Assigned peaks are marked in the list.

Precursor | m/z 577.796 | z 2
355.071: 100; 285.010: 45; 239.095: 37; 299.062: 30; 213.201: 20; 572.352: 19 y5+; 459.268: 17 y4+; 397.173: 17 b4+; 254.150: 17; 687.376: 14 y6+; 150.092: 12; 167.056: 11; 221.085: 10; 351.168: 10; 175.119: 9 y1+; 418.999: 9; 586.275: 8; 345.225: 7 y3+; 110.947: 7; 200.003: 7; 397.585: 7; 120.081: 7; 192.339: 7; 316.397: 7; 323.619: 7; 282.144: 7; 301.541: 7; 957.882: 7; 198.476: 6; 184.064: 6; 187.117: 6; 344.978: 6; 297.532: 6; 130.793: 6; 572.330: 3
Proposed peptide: (pyro)-QGVEADINGLR, near certain, 99%
Mods: cyclisation to pyroglutamate on the N-terminus
Intensity explained: 17%
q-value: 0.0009
Protein's organism: Mus musculus
Observed mass: 1153.577 Da

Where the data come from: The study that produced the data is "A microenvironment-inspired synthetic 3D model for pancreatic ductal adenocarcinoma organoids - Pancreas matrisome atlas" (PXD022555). Species of origin: Mus musculus. Conditions of this sample: strain: C57BL/6; material: pancreas; health: normal; extract: extracellular matrix proteins. Digested with trypsin. The peptides were measured on Q Exactive HF-X.